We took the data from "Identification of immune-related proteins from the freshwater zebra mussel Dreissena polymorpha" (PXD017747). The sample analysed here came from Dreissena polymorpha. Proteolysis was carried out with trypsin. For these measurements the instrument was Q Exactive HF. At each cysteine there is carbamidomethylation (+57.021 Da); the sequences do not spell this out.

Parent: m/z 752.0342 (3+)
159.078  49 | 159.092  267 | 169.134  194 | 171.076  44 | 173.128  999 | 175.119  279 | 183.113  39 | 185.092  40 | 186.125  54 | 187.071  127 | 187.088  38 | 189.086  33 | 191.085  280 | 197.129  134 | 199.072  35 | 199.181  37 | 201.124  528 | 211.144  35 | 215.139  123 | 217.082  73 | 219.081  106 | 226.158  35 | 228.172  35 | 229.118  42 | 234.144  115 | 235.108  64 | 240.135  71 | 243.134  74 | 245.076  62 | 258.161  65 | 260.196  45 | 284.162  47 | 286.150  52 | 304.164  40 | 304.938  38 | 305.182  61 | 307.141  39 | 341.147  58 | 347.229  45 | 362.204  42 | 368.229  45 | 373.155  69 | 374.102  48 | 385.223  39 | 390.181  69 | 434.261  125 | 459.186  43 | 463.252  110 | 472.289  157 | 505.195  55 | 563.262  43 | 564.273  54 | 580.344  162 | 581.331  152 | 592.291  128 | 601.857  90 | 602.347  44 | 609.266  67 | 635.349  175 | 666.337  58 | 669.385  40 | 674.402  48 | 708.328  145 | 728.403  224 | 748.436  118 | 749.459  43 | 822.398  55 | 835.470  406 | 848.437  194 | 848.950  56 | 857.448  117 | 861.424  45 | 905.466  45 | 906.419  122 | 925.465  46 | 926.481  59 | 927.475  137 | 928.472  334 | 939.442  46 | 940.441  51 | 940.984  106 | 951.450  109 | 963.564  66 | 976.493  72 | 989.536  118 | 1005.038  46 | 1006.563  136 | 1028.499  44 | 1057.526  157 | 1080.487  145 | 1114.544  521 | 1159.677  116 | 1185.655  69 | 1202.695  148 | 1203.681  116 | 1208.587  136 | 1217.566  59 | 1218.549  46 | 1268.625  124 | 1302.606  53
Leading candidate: SLLEM[Oxidation]DLEVKEEMVESAASK (99%)
Formula: C94H160N22O37S2 | Calculated mass: 2253.0756 Da | Precursor error: +2.3 ppm | Explained intensity: 25% | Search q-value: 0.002 | Protein match: Reticulon-like protein (DPMN_095637, A0A9D4L6V8) | Position in protein: 218-237 | Species: Dreissena polymorpha | Order not fixed by the main ion series: S1-L2, L3-E4, M5-V9, M13-V14, S16-A17, S19-K20
Peak annotations:
* 173.128 = a2+
* 183.113 = b2-H2O+
* 201.124 = b2+
* 234.144 = y2+
* 305.182 = y3+
* 463.252 = y5+
* 505.195 = internal LEM[Oxidation]D
* 592.291 = y6+
* 708.328 = b12-NH3++
* 822.398 = y8+
* 906.419 = y16++
* 951.450 = y9+
* 1028.499 = b9-H2O+
* 1080.487 = y10+
* 1208.587 = y11+